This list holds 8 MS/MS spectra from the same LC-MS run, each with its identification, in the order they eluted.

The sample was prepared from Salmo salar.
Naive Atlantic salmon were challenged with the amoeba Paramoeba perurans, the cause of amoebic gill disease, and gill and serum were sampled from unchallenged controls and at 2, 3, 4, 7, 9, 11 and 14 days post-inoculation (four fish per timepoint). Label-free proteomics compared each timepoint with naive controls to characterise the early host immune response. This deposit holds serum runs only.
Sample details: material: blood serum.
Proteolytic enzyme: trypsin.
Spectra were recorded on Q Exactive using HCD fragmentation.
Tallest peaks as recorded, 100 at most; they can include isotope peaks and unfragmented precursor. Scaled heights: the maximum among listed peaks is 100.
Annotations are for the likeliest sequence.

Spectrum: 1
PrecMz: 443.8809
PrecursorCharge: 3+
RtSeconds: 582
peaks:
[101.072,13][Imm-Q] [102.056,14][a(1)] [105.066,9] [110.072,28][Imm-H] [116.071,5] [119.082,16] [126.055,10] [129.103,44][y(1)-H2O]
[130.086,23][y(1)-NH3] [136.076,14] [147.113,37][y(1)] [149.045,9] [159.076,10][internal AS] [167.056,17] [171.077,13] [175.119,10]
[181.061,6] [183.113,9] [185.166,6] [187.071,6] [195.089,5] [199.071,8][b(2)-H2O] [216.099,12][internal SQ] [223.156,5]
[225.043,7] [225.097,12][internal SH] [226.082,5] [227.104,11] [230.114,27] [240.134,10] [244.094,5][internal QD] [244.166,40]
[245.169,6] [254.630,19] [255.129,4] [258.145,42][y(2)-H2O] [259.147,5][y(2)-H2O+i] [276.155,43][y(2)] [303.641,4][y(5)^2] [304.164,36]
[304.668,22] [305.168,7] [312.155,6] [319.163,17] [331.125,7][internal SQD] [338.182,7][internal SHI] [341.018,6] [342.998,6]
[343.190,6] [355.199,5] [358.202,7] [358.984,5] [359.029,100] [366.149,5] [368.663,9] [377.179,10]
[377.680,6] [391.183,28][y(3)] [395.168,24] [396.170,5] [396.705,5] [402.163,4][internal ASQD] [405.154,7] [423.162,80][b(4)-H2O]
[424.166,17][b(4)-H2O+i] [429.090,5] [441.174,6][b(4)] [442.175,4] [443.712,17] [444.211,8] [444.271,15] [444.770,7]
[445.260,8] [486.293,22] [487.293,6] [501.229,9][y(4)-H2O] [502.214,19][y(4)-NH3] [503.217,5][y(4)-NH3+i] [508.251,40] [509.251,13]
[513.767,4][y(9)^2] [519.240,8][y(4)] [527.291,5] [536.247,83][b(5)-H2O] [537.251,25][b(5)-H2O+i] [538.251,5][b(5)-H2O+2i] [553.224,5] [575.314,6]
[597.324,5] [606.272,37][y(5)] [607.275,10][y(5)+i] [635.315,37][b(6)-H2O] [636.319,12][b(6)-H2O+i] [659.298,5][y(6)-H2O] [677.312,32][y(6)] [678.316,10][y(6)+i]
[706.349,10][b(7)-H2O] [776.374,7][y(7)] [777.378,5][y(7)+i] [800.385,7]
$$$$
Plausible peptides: {"ESSHIVASQDEK": "99%"}
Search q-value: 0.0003 | Protein: Saxitoxin and tetrodotoxin-binding protein 2 (LOC106604696, A0A1S3RTD1) | Protein positions: 188-199 | Observed mass: 1328.621 Da

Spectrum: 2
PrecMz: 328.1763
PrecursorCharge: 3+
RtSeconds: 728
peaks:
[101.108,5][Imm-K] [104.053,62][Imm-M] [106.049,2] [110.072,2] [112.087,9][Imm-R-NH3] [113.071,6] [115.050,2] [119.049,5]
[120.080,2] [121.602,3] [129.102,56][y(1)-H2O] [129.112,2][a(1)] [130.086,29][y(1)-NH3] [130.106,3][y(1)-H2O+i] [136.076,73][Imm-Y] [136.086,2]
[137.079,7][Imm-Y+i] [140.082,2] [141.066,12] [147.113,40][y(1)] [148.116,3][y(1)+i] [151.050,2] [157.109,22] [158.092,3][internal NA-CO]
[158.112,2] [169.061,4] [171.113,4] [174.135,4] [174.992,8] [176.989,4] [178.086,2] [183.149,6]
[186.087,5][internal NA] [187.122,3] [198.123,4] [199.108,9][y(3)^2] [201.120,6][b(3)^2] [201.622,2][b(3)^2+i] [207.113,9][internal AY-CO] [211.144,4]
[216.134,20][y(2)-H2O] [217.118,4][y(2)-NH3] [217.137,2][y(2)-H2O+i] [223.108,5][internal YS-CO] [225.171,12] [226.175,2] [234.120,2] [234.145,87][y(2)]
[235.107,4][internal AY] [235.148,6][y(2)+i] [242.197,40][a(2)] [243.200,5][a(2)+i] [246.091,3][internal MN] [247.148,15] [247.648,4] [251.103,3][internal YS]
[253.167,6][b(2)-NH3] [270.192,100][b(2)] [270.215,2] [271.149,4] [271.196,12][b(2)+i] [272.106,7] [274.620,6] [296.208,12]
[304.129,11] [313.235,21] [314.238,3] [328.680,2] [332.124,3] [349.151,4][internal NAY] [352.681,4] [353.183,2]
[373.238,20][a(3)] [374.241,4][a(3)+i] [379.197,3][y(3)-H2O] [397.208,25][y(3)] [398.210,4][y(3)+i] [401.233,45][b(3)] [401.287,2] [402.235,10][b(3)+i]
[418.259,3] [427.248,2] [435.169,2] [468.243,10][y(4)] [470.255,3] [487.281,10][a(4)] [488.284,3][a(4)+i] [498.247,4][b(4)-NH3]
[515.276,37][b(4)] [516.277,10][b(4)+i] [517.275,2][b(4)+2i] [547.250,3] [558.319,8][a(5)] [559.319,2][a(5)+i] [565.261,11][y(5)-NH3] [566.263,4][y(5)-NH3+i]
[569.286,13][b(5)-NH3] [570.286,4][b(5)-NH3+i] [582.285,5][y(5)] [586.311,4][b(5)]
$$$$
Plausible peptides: {"RLMNAYSK": "99%"}
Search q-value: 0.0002 | Observed mass: 981.507 Da

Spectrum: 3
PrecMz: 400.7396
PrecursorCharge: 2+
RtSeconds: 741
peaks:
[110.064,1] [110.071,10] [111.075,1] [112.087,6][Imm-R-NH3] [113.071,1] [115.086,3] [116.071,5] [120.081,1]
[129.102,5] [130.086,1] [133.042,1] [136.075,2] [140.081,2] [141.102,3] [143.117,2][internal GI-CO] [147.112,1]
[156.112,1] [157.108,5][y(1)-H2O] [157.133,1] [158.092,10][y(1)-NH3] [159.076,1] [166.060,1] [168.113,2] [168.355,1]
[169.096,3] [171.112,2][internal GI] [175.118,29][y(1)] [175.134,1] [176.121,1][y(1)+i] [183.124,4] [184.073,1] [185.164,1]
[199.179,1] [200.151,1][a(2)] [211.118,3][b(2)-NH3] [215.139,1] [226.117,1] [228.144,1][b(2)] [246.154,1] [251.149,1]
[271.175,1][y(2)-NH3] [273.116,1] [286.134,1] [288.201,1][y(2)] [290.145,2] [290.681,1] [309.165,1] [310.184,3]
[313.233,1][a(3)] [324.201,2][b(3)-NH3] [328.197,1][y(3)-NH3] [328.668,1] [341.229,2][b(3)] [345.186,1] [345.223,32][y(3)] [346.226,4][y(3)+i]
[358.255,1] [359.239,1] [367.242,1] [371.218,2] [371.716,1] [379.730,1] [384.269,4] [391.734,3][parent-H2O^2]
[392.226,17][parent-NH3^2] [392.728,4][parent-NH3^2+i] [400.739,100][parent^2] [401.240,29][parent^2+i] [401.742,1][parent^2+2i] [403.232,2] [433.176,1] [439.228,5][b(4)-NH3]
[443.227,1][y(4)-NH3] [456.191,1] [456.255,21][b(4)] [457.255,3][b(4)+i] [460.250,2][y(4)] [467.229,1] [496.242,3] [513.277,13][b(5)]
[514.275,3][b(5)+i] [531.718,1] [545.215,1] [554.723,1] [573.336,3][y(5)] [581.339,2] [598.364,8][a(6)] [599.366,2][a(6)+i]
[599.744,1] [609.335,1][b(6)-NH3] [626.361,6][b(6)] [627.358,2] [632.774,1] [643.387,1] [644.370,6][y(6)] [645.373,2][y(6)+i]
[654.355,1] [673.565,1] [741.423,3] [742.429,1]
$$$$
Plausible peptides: {"RAIDGIR": "99%"}
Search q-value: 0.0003 | Observed mass: 799.465 Da

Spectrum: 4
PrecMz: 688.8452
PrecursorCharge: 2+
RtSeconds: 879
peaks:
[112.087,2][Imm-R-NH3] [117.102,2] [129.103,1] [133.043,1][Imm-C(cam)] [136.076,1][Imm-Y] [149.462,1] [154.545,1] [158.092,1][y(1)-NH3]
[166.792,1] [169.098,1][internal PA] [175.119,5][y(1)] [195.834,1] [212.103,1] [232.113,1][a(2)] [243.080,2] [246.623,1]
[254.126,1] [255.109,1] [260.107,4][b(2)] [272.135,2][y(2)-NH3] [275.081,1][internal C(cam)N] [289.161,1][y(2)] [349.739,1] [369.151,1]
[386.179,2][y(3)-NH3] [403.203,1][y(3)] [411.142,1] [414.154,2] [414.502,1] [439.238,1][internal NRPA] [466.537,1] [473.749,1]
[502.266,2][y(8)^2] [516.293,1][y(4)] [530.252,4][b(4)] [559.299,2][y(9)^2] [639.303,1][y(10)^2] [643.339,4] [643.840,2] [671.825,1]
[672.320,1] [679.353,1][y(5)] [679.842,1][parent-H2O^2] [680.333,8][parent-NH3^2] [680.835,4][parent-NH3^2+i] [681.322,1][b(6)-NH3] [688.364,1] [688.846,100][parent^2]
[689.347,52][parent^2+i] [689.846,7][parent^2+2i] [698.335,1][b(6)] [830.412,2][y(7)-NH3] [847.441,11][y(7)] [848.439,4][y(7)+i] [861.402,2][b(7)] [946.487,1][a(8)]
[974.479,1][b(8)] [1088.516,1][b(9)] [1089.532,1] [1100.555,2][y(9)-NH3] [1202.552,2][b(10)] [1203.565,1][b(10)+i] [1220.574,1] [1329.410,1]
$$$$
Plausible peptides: {"VC(cam)NRPAYLNNR": "99%"}
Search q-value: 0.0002 | Protein: Plasminogen (plg, A0A1S3S8H0) | Protein positions: 722-732 | Observed mass: 1375.676 Da

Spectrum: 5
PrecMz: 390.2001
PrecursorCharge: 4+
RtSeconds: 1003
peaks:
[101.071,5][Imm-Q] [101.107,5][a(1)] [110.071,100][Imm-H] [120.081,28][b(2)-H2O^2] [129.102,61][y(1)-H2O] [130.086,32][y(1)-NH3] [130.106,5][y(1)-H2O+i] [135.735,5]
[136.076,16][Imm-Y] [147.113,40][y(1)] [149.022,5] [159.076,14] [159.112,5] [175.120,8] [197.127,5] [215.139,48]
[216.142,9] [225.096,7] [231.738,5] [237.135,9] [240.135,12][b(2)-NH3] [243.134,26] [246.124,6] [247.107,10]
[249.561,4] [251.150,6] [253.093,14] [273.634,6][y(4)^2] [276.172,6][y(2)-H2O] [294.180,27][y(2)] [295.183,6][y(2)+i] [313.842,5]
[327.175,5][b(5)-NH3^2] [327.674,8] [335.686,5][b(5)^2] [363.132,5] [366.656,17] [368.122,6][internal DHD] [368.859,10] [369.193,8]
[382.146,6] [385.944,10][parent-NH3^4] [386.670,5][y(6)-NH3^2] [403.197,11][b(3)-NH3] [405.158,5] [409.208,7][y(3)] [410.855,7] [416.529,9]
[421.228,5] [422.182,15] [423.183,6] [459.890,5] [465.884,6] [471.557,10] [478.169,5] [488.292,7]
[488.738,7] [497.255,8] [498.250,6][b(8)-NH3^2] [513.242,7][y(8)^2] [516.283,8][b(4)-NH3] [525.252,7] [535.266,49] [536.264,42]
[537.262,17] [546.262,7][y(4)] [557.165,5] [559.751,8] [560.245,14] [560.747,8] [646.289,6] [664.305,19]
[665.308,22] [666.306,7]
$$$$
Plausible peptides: {"KQYLHVQDHDFK": "99%"}
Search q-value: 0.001 | Protein: Complement C3 (LOC106569365, A0A1S3LZ12) | Protein positions: 233-244 | Observed mass: 1556.771 Da

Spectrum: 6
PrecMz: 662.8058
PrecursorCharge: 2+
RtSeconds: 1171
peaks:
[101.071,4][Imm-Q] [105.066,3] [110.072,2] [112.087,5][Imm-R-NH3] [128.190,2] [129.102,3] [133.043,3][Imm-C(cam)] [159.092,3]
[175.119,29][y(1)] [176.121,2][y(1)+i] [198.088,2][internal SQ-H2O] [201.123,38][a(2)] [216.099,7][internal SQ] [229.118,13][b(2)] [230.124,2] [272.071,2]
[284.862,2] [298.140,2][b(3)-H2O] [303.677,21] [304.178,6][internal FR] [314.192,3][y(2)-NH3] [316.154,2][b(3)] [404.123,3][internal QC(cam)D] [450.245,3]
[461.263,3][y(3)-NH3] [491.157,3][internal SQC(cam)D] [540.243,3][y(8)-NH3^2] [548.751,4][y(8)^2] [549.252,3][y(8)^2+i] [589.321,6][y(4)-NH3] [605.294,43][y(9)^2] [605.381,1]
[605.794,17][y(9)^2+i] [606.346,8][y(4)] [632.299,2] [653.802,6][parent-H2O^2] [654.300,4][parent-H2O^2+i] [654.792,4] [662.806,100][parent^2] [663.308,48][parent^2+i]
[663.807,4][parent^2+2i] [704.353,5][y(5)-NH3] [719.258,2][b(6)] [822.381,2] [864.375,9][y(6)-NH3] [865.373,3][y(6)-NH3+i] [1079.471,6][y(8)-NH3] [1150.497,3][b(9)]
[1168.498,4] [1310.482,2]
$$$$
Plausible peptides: {"DLSQC(cam)DQFRR": "98%"}
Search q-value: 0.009 | Protein: Apolipoprotein B-100 (apoba, A0A1S3SQ44) | Protein positions: 196-205 | Observed mass: 1323.597 Da

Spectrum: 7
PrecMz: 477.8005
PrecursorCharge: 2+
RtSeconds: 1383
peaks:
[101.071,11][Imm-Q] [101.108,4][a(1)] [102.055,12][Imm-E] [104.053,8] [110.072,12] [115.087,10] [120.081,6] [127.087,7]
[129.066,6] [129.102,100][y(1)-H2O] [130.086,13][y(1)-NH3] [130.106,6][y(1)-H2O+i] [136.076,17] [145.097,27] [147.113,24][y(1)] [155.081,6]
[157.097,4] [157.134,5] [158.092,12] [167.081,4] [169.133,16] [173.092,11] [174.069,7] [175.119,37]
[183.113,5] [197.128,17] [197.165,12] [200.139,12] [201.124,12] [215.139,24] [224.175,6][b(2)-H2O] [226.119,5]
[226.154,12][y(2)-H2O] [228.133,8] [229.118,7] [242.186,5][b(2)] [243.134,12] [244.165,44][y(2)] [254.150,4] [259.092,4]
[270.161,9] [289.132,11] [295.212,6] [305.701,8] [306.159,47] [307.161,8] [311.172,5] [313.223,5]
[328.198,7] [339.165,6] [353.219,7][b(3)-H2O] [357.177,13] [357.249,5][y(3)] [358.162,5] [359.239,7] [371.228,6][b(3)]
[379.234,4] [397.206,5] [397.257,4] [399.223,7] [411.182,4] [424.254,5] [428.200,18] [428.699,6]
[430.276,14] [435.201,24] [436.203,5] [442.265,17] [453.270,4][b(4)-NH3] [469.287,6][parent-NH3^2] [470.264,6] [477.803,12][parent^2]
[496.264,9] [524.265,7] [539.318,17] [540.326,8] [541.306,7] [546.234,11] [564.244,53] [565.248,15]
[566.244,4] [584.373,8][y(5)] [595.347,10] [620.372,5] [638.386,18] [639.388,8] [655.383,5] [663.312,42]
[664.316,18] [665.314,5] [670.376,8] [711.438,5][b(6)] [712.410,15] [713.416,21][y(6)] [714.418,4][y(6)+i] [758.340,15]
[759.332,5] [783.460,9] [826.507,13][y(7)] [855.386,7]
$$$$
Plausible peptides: {"KLEVQLPK": "99%"}
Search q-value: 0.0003 | Observed mass: 953.586 Da

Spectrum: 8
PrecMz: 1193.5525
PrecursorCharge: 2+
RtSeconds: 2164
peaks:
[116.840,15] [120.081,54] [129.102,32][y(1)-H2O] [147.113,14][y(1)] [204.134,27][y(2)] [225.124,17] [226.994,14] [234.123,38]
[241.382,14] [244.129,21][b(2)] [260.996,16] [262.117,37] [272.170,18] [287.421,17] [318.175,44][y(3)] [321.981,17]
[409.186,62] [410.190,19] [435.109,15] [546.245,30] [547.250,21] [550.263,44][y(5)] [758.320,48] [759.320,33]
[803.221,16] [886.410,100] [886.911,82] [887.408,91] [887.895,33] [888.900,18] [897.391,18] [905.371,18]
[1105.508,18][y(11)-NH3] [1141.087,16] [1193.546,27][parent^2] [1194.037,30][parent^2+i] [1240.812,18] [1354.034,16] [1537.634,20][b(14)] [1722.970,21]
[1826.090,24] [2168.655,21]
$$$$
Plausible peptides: {"KDC(cam)LANNGLDYTGDLSVTMNGK": "90%"}
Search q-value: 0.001 | Protein: Prothrombin (LOC106561958, A0A1S3KUC3) | Protein positions: 213-234 | Observed mass: 2385.090 Da